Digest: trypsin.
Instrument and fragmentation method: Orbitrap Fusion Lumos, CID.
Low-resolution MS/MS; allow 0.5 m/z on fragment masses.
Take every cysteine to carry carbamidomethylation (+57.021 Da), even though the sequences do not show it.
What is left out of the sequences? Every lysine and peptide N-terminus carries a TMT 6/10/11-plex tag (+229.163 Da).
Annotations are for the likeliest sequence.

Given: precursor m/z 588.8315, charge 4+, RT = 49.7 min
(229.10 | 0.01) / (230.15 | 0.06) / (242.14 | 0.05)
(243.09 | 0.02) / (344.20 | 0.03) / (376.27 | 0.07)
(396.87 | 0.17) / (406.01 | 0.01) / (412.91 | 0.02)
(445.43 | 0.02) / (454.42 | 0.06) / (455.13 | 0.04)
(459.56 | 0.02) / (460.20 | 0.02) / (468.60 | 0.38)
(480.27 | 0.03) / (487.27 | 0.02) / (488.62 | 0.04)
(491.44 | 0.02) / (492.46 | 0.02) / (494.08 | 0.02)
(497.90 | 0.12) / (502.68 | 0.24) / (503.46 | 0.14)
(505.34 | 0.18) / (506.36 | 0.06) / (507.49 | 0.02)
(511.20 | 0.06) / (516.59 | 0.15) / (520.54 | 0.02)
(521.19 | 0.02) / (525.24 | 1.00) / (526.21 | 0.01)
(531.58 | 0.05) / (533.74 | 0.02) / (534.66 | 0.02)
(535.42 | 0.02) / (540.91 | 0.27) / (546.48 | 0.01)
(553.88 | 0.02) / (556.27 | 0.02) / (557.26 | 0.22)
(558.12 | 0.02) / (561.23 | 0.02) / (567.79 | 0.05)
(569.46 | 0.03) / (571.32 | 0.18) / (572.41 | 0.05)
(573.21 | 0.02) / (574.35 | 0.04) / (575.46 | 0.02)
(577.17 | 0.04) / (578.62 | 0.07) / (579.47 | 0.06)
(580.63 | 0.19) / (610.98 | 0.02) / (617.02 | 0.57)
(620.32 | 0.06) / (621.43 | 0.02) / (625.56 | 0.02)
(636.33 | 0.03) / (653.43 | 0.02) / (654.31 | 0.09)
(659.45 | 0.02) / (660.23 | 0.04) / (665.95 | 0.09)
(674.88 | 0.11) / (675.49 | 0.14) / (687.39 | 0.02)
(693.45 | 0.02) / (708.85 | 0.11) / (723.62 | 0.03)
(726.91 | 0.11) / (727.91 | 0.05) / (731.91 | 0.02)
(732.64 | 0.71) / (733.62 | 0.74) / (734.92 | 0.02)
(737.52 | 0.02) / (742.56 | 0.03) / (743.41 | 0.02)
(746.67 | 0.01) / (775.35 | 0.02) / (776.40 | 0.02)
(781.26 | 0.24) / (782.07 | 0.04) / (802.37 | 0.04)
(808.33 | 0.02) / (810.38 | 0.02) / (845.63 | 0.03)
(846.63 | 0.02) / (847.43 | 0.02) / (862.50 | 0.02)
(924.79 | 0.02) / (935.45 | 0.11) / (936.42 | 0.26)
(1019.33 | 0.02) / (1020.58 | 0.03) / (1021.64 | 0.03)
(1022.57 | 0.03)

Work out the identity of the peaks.
- y(1) +K, 376.27
- y(2) +E, 505.34
- y(3) +D, 620.32
- y(4) +L, 733.62
- y(5) +E, 862.50
- y(7)(2+) +KE, 674.88
- y(8)(2+) +D, 732.64
- y(9)(2+) +P, 781.26
- b(2) +YS, 480.27
- b(4) +VG, 636.33
- b(5)(2+) +R, 396.87
- b(7)(2+) +PD, 502.68
- b(9)(3+) +KE, 497.90
- b(10)(3+) +E, 540.91
- b(12)(3+) +LD, 617.02
- y(7)-H2O(2+), 665.95
- y(2) isotope, 506.36
- y(3) isotope, 621.43

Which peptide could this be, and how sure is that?
YSVGRPDKEELDEK
Confidence: almost certain, 99%
Also possible: none close

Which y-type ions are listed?
y1, y2, y3, y4, y5, y7, y8 and y9.

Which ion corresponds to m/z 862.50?
m/z 862.50 is y(5): the last 5 residues (ELDEK), charge 1+.

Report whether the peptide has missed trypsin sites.
1 in total, after K8.